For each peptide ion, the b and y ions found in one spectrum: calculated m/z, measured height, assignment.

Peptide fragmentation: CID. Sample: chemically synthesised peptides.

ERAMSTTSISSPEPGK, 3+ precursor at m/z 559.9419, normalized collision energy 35
1. (701.346,100) <y7>
2. (689.319,99) <b13²⁺>
3. (527.282,47) <y5>
4. (532.756,47) <b10²⁺>
5. (614.314,39) <y6>
6. (301.187,37) <y3>
7. (489.240,35) <b9²⁺>
8. (407.719,16) <y8²⁺>
9. (576.272,15) <b11²⁺>
10. (864.388,12) <b8>
11. (432.698,10) <b8²⁺>
12. (814.430,10) <y8>
13. (451.235,7) <y9²⁺>
14. (766.357,7) <b15²⁺>
15. (501.759,6) <y10²⁺>
16. (777.356,6) <b7>
17. (774.888,5) <y15²⁺>
18. (901.463,5) <y9>
19. (430.230,4) <y4>
20. (624.798,4) <b12²⁺>
21. (977.472,4) <b9>
22. (307.661,3) <y6²⁺>
23. (351.177,3) <y7²⁺>
24. (389.182,3) <b7²⁺>
25. (676.308,3) <b6>
26. (204.134,2) <y2>
27. (264.145,2) <y5²⁺>
28. (488.229,2) <b4>
29. (575.261,2) <b5>
30. (1002.510,2) <y10>
31. (1151.536,2) <b11>
32. (737.846,1) <b14²⁺>
33. (1064.504,1) <b10>

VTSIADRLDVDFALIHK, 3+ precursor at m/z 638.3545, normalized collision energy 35
1. (843.472,100) <y7>
2. (743.405,45) <b7>
3. (971.516,42) <b9>
4. (883.975,37) <b16²⁺>
5. (728.445,30) <y6>
6. (581.377,27) <y5>
7. (856.489,21) <b8>
8. (510.340,19) <y4>
9. (471.774,18) <y8²⁺>
10. (1057.568,18) <y9>
11. (529.287,17) <y9²⁺>
12. (593.309,15) <b11²⁺>
13. (856.970,15) <y15²⁺>
14. (535.796,13) <b10²⁺>
15. (397.256,11) <y3>
16. (428.748,11) <b8²⁺>
17. (486.261,11) <b9²⁺>
18. (942.541,11) <y8>
19. (585.830,10) <y10²⁺>
20. (702.362,9) <b13²⁺>
21. (758.904,9) <b14²⁺>
22. (1185.611,9) <b11>
23. (284.172,8) <y2>
24. (201.123,7) <b2>
25. (364.726,7) <y6²⁺>
26. (372.206,7) <b7²⁺>
27. (422.240,6) <y7²⁺>
28. (813.454,6) <y14²⁺>
29. (472.277,4) <b5>
30. (666.843,4) <b12²⁺>
31. (756.912,4) <y13²⁺>
32. (401.239,3) <b4>
33. (721.394,3) <y12²⁺>
34. (907.494,3) <y16²⁺>
35. (288.155,2) <b3>
36. (587.304,2) <b6>
37. (1070.584,2) <b10>
38. (1170.652,2) <y10>
39. (1403.717,2) <b13>
40. (815.446,1) <b15²⁺>

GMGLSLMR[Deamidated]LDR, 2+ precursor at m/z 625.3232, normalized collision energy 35
1. (891.472,100) <y7>
2. (691.356,70) <y5>
3. (560.315,50) <y4>
4. (804.440,46) <y6>
5. (403.230,40) <y3>
6. (559.291,35) <b6>
7. (531.292,33) <y9²⁺>
8. (290.146,31) <y2>
9. (359.175,28) <b4>
10. (960.501,23) <b9>
11. (690.331,20) <b7>
12. (1075.527,18) <b10>
13. (446.207,17) <b5>
14. (847.416,14) <b8>
15. (246.091,13) <b3>
16. (596.812,12) <y10²⁺>
17. (1061.577,12) <y9>
18. (502.781,8) <y8²⁺>
19. (1004.556,3) <y8>
20. (189.069,2) <b2>
21. (480.754,1) <b9²⁺>

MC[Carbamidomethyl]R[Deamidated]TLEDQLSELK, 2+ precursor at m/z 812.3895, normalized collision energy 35
1. (1175.615,100) <y10>
2. (961.484,79) <y8>
3. (832.441,55) <y7>
4. (1074.568,51) <y9>
5. (476.271,32) <y4>
6. (1332.701,25) <y11>
7. (292.078,19) <b2>
8. (717.414,19) <y6>
9. (746.869,18) <y12²⁺>
10. (1148.507,17) <b9>
11. (792.338,16) <b6>
12. (589.356,14) <y5>
13. (449.164,12) <b3>
14. (1477.666,10) <b12>
15. (550.211,9) <b4>
16. (663.295,9) <b5>
17. (666.854,9) <y11²⁺>
18. (1364.582,9) <b11>
19. (260.197,8) <y2>
20. (389.239,8) <y3>
21. (907.365,8) <b7>
22. (1035.423,6) <b8>
23. (1235.539,6) <b10>
24. (739.337,3) <b12²⁺>
25. (574.757,2) <b9²⁺>
26. (618.273,2) <b10²⁺>

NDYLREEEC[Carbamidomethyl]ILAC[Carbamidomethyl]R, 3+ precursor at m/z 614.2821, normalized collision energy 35
1. (519.271,100) <y4>
2. (406.187,98) <y3>
3. (718.330,77) <b11²⁺>
4. (806.385,74) <y12²⁺>
5. (605.246,58) <b9²⁺>
6. (662.326,53) <b5>
7. (661.788,52) <b10²⁺>
8. (724.853,36) <y11²⁺>
9. (632.355,24) <y5>
10. (668.311,18) <y10²⁺>
11. (335.150,17) <y2>
12. (525.230,14) <b8²⁺>
13. (393.140,13) <b3>
14. (792.385,13) <y6>
15. (753.848,11) <b12²⁺>
16. (230.077,10) <b2>
17. (396.188,10) <b6²⁺>
18. (1049.453,8) <b8>
19. (460.709,7) <b7²⁺>
20. (863.898,7) <y13²⁺>
21. (1209.484,6) <b9>
22. (506.225,5) <b4>
23. (920.411,4) <b7>
24. (921.428,4) <y7>
25. (1322.568,4) <b10>
26. (260.139,3) <y4²⁺>
27. (590.260,3) <y9²⁺>
28. (833.864,3) <b13²⁺>
29. (1050.471,3) <y8>
30. (316.681,2) <y5²⁺>
31. (791.368,2) <b6>

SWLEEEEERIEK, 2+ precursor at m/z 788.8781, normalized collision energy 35
1. (652.322,100) <y10²⁺>
2. (1190.554,89) <y9>
3. (1430.643,76) <b11>
4. (1061.511,74) <y8>
5. (932.468,56) <y7>
6. (1303.638,55) <y10>
7. (1301.601,47) <b10>
8. (274.119,45) <b2>
9. (545.341,42) <y4>
10. (674.383,42) <y5>
11. (803.426,36) <y6>
12. (1188.517,35) <b9>
13. (745.362,24) <y11²⁺>
14. (387.203,17) <b3>
15. (595.780,16) <y9²⁺>
16. (774.330,14) <b6>
17. (516.245,13) <b4>
18. (276.155,10) <y2>
19. (594.762,10) <b9²⁺>
20. (715.825,10) <b11²⁺>
21. (903.373,9) <b7>
22. (531.259,8) <y8²⁺>
23. (389.239,7) <y3>
24. (1032.416,7) <b8>
25. (645.288,6) <b5>
26. (651.304,5) <b10²⁺>
27. (466.738,1) <y7²⁺>

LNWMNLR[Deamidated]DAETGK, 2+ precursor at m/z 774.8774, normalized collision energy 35
1. (661.314,100) <y11²⁺>
2. (1004.501,87) <y9>
3. (620.289,81) <y6>
4. (1135.541,59) <y10>
5. (414.214,39) <b3>
6. (1321.620,30) <y11>
7. (890.458,29) <y8>
8. (1244.573,28) <b10>
9. (434.225,24) <y4>
10. (505.262,24) <y5>
11. (305.182,21) <y3>
12. (545.254,21) <b4>
13. (1115.530,20) <b9>
14. (659.297,19) <b5>
15. (718.335,14) <y12²⁺>
16. (929.466,14) <b7>
17. (1044.493,14) <b8>
18. (1402.642,9) <b12>
19. (1345.620,7) <b11>
20. (228.134,5) <b2>
21. (558.269,4) <b9²⁺>
22. (465.237,2) <b7²⁺>
23. (622.790,2) <b10²⁺>
24. (673.314,2) <b11²⁺>
25. (1435.663,1) <y12>

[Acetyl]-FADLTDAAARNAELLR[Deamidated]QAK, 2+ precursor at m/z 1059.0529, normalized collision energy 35
1. (1388.644,100) <b13>
2. (706.902,97) <y13²⁺>
3. (929.541,86) <y8>
4. (871.481,81) <y16²⁺>
5. (1614.812,71) <b15>
6. (346.208,67) <y3>
7. (964.513,62) <y18²⁺>
8. (1501.728,61) <b14>
9. (1043.584,60) <y9>
10. (986.000,51) <b18²⁺>
11. (630.304,50) <b12²⁺>
12. (751.368,47) <b14²⁺>
13. (694.826,32) <b13²⁺>
14. (950.482,32) <b17²⁺>
15. (1074.521,30) <b10>
16. (1259.601,30) <b12>
17. (729.462,24) <y6>
18. (590.282,21) <b5>
19. (1188.564,20) <b11>
20. (776.346,17) <b7>
21. (1412.797,14) <y13>
22. (1771.897,14) <b16>
23. (489.234,13) <b4>
24. (503.294,13) <y4>
25. (1199.686,13) <y10>
26. (616.378,11) <y5>
27. (814.939,11) <y15²⁺>
28. (1899.956,11) <b17>
29. (376.150,9) <b3>
30. (600.346,8) <y10²⁺>
31. (537.764,7) <b10²⁺>
32. (918.420,7) <b9>
33. (1741.956,6) <y16>
34. (1970.993,6) <b18>
35. (705.309,5) <b6>
36. (1270.723,5) <y11>
37. (1341.760,5) <y12>
38. (671.383,4) <y12²⁺>
39. (594.786,3) <b11²⁺>
40. (847.383,3) <b8>
41. (1527.824,3) <y14>

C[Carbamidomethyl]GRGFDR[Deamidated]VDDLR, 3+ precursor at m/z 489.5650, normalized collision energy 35
1. (518.257,100) <y4>
2. (288.203,83) <y2>
3. (475.219,73) <b8²⁺>
4. (590.246,60) <b10²⁺>
5. (617.325,43) <y5>
6. (425.685,32) <b7²⁺>
7. (518.757,21) <y8²⁺>
8. (403.230,20) <y3>
9. (347.142,16) <b6²⁺>
10. (289.629,13) <b5²⁺>
11. (309.166,13) <y5²⁺>
12. (693.277,9) <b6>
13. (532.733,8) <b9²⁺>
14. (578.250,6) <b5>
15. (445.222,4) <y7²⁺>
16. (850.362,4) <b7>
17. (175.119,3) <y1>
18. (387.709,3) <y6²⁺>
19. (653.829,3) <y11²⁺>
20. (374.160,2) <b3>
21. (774.410,2) <y6>
22. (259.632,1) <y4²⁺>
23. (431.182,1) <b4>
24. (625.318,1) <y10²⁺>
25. (646.788,1) <b11²⁺>

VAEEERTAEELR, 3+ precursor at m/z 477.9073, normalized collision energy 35
1. (631.305,100) <y10²⁺>
2. (666.823,36) <y11²⁺>
3. (566.783,13) <y9²⁺>
4. (171.113,7) <b2>
5. (502.262,7) <y8²⁺>
6. (546.288,5) <y4>
7. (288.203,3) <y2>
8. (443.717,3) <b8²⁺>
9. (300.155,2) <b3>
10. (417.246,2) <y3>
11. (429.198,2) <b4>
12. (572.759,2) <b10²⁺>
13. (408.198,1) <b7²⁺>
14. (437.741,1) <y7²⁺>
15. (558.241,1) <b5>

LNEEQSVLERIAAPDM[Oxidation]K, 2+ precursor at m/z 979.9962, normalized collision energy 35
1. (1453.765,100) <b13>
2. (506.228,42) <y4>
3. (1665.844,42) <b15>
4. (1382.727,41) <b12>
5. (577.265,18) <y5>
6. (1311.690,17) <b11>
7. (917.487,15) <y8>
8. (294.148,11) <y2>
9. (648.302,11) <y6>
10. (1159.614,9) <y10>
11. (923.454,7) <y16²⁺>
12. (1198.606,7) <b10>
13. (761.386,5) <y7>
14. (866.433,5) <y15²⁺>
15. (1345.714,5) <y12>
16. (1046.530,4) <y9>
17. (409.175,3) <y3>
18. (629.845,3) <y11²⁺>
19. (737.390,3) <y13²⁺>
20. (801.911,3) <y14²⁺>
21. (906.943,3) <b16²⁺>
22. (913.463,3) <b8>
23. (1258.682,3) <y11>
24. (727.386,2) <b13²⁺>
25. (775.912,2) <b14²⁺>
26. (800.378,2) <b7>
27. (833.426,2) <b15²⁺>
28. (1042.505,2) <b9>
29. (486.219,1) <b4>
30. (614.278,1) <b5>
31. (656.349,1) <b11²⁺>
32. (1473.773,1) <y13>
33. (1550.817,1) <b14>

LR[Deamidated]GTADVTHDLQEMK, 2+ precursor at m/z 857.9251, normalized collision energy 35
1. (722.840,100) <y13²⁺>
2. (1444.674,27) <y13>
3. (1001.472,22) <y8>
4. (1100.541,18) <y9>
5. (648.339,15) <y5>
6. (900.424,12) <y7>
7. (1215.567,11) <y10>
8. (1437.697,9) <b13>
9. (763.365,8) <y6>
10. (719.352,7) <b13²⁺>
11. (714.378,6) <b7>
12. (1067.512,6) <b10>
13. (278.153,5) <y2>
14. (1286.604,5) <y11>
15. (654.831,4) <b12²⁺>
16. (801.383,4) <y14²⁺>
17. (1180.596,4) <b11>
18. (1568.737,4) <b14>
19. (535.254,3) <y4>
20. (784.872,3) <b14²⁺>
21. (815.426,3) <b8>
22. (1308.654,3) <b12>
23. (1387.652,3) <y12>
24. (271.176,2) <b2>
25. (500.283,2) <b5>
26. (590.801,2) <b11²⁺>
27. (615.310,2) <b6>
28. (952.485,2) <b9>
29. (407.196,1) <y3>
30. (550.774,1) <y9²⁺>
31. (608.287,1) <y10²⁺>
32. (694.330,1) <y12²⁺>